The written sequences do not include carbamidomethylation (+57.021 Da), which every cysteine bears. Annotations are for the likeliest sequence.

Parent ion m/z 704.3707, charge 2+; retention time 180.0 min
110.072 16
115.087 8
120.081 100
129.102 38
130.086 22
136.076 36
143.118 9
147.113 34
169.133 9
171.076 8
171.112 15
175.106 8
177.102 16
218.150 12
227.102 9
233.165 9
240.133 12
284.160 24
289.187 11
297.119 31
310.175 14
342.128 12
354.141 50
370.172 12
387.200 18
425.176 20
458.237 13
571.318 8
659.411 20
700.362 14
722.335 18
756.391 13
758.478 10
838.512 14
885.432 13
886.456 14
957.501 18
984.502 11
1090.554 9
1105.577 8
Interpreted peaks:
147.113  y1
218.150  y2
289.187  y3
659.411  y7
758.478  y8
1090.554  y11
171.112  b2
129.102  y1-H2O
130.086  y1-NH3
143.118  a2
120.081  immonium F
Best match: IGFGDCVGTVLAAK
Match probability: 99%
Error: +2.9 ppm | Intensity explained: 38% | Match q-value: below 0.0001 | Protein: fumarylacetoacetase (fahA, A0ABR4RMW5) | Position in protein: 424-437 | Taxon: Bordetella bronchiseptica

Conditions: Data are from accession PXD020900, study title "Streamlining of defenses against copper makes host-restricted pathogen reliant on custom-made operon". Derived from Bordetella bronchiseptica. Sample conditions: material: cells; medium: Stainer-Scholte medium. Proteins were subjected to digestion with trypsin. Acquired on Q Exactive.